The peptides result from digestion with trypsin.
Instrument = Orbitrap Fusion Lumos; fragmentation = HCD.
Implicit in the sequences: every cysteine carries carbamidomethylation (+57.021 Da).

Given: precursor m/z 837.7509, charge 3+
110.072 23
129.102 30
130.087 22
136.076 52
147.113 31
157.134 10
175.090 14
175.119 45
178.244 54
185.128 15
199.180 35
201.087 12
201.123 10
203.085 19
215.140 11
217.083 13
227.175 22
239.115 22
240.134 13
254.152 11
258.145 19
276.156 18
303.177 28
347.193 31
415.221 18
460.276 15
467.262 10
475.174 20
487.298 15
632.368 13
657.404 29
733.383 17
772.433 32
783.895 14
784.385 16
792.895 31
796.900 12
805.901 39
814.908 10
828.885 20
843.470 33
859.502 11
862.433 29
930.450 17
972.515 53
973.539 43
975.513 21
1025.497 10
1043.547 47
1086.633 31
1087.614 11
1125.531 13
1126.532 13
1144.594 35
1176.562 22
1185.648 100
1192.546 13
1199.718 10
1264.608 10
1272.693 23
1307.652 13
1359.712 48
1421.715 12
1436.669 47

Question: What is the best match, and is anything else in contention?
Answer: IATEIYGADGVNYTAEADK(ac)AIQR (fairly confident, 90%)

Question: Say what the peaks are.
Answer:
mz,ion
175.119,y1
303.177,y2
487.298,y4
657.404,y5
772.433,y6
843.470,y7
972.515,y8
1043.547,y9
1144.594,y10
1307.652,y11
1421.715,y12
185.128,b2
415.221,b4
157.134,a2
136.076,imm(Y)